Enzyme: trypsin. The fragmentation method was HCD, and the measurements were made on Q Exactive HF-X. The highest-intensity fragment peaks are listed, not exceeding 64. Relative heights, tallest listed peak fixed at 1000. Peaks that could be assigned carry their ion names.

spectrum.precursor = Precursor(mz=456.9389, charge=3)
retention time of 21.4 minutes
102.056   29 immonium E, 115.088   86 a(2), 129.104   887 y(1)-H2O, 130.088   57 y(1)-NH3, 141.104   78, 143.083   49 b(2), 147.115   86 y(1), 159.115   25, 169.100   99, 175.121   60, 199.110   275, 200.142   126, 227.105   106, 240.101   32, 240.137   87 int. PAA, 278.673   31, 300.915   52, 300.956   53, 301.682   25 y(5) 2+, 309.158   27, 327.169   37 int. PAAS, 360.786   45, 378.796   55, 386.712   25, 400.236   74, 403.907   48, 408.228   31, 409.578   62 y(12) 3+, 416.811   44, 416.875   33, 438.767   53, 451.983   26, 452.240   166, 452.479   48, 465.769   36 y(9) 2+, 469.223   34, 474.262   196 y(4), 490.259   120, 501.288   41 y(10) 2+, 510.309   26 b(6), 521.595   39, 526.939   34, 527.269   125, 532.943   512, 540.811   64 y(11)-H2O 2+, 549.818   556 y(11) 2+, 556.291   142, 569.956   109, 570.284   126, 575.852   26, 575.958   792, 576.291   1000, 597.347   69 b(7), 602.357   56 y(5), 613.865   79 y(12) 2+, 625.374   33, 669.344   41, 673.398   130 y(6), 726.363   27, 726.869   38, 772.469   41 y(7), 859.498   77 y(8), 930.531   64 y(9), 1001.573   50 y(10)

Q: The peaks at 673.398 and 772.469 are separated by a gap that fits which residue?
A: Delta = 99.071; match: valine (V) (residue mass 99.068).

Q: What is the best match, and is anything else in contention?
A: {"AAKPAASVAKPTEK": "99%"}